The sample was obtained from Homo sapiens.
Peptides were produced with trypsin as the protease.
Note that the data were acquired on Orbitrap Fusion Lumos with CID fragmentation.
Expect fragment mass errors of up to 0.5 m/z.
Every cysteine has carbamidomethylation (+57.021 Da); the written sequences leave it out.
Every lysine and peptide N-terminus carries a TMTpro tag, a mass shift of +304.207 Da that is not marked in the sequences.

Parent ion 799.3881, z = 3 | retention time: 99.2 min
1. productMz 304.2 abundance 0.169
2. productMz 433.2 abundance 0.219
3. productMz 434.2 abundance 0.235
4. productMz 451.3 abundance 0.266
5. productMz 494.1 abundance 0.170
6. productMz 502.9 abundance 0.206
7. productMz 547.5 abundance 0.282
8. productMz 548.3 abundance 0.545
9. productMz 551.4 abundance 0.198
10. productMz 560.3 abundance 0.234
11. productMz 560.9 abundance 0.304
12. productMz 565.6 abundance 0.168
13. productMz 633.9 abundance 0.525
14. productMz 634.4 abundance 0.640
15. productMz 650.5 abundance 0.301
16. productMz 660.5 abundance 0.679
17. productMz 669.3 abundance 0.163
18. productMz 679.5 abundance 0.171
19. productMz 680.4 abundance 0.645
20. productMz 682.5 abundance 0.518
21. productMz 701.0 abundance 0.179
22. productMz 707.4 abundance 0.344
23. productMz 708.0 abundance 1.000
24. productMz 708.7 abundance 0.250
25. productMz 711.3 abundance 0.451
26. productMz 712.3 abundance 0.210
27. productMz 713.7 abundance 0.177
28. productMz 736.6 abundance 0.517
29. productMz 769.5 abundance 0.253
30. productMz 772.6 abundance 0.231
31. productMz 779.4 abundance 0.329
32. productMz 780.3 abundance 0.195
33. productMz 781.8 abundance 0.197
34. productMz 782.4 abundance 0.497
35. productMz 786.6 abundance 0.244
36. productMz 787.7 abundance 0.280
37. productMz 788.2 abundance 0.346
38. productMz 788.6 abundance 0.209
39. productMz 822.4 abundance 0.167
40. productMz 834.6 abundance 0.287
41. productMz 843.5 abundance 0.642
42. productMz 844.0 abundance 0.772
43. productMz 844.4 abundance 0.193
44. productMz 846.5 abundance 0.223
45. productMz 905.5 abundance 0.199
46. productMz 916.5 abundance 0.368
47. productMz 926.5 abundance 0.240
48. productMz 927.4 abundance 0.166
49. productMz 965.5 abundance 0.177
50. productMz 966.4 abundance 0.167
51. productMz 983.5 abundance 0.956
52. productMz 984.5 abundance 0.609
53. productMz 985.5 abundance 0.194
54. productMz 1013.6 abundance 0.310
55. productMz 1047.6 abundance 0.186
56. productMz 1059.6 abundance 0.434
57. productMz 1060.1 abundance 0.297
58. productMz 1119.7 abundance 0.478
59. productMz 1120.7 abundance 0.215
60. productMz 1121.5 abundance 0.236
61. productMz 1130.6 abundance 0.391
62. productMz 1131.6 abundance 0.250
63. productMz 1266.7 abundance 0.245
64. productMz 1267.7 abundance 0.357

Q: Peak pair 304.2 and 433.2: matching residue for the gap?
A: That is a gap of 129.0, so it matches glutamate (E) (residue mass 129.0).

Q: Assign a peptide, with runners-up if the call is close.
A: ELIGSSLDFFGQSYDEER
Est. probability: 99%

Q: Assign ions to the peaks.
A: {"y8+": 983.5, "b3+": 660.5, "b13++": 843.5, "y8+ M+1": 984.5, "y4+": 548.3, "b9++": 633.9, "b8+": 1119.7, "y5+": 711.3, "y9+": 1130.6, "b10++": 707.4, "b13-H2O++": 834.6, "b2+": 547.5, "y9+ M+1": 1131.6, "b9+": 1266.7, "b5-H2O+": 786.6, "y7+": 926.5, "b1+": 434.2, "y3+": 433.2, "b8+ M+1": 1120.7, "y5+ M+1": 712.3, "y8-H2O+": 965.5, "y2+": 304.2, "y7+ M+1": 927.4}

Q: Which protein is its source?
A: Kinesin-like protein KIF14 (KIF14, Q15058), residues 1244 to 1261.